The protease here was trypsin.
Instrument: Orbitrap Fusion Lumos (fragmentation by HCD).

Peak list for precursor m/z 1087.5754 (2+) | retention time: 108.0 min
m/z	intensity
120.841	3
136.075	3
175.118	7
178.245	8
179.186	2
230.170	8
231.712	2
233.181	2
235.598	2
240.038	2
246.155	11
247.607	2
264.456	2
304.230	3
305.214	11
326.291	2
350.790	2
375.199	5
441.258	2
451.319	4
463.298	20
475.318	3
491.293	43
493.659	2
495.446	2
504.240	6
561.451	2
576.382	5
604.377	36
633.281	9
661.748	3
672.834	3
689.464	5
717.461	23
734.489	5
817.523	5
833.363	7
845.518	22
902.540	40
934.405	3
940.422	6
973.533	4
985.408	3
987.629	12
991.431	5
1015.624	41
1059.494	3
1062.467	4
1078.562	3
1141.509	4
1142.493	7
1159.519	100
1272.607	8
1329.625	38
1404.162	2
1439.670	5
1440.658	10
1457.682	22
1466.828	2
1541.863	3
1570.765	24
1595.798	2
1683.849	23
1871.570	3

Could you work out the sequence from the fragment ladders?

Since the precursor at m/z 1087.5754 has charge 2+, its neutral mass is 2173.136 Da.

y series, C-terminal end first, starting from the mass of water plus a proton (19.018):
y1 175.118: +156.100 = R
y2 246.155: +71.037 = A
y3 375.199: +129.044 = E
y4 504.240: +129.041 = E
y5 633.281: +129.041 = E
y7 833.363: +200.082 = a gap that could be A + E
y8 934.405: +101.042 = T
y9 991.431: +57.026 = G
y10 1062.467: +71.036 = A
y11 1159.519: +97.052 = P
y12 1272.607: +113.088 = L/I
y13 1329.625: +57.018 = G
y14 1457.682: +128.057 = Q
y15 1570.765: +113.083 = L/I
y16 1683.849: +113.084 = L/I
Interval from the last y ion to the full peptide (MH+): 490.29 = W with the terminal +304.21

b ladder, read from the N-terminal end, beginning with a proton (1.007):
b1 491.293: +490.286 = W with the terminal +304.21
b2 604.377: +113.084 = L/I
b3 717.461: +113.084 = L/I
b4 845.518: +128.057 = Q
b5 902.540: +57.022 = G
b6 1015.624: +113.084 = L/I
b(n) 1541.863: +526.239 = an unassigned stretch

Together the steps give (+304.21)-WLLQGLPAGT<gap 200.082>EEEAR, with each open stretch written as its mass. Mass does not tell L from I, so L stands for either.

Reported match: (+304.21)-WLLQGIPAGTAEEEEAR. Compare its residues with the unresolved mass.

Gap 200.082 -> AE (200.080)
Total: 2173.134 Da calculated, 2173.136 Da from the precursor.

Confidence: confident
Annotation:
| m/z | ion |
|---|---|
| 175.12 | y(1)+ +R |
| 246.16 | y(2)+ +A |
| 375.20 | y(3)+ +E |
| 504.24 | y(4)+ +E |
| 633.28 | y(5)+ +E |
| 833.36 | y(7)+ +AE |
| 934.41 | y(8)+ +T |
| 991.43 | y(9)+ +G |
| 1062.47 | y(10)+ +A |
| 1159.52 | y(11)+ +P |
| 1272.61 | y(12)+ +I |
| 1329.63 | y(13)+ +G |
| 1457.68 | y(14)+ +Q |
| 1570.77 | y(15)+ +L |
| 1683.85 | y(16)+ +L |
| 491.29 | b(1)+ +(+304.21)-W |
| 604.38 | b(2)+ +L |
| 717.46 | b(3)+ +L |
| 845.52 | b(4)+ +Q |
| 902.54 | b(5)+ +G |
| 1015.62 | b(6)+ +I |
| 1541.86 | b(12)+ |
| 1141.51 | y(11)-H2O+ |
| 1142.49 | y(11)-NH3+ |
| 1439.67 | y(14)-H2O+ |
| 1440.66 | y(14)-NH3+ |
| 463.30 | a(1)+ |
| 576.38 | a(2)+ |
| 689.46 | a(3)+ |
| 817.52 | a(4)+ |
| 987.63 | a(6)+ |
| 1078.56 | precursor-H2O++ |
| 305.21 | whole tag |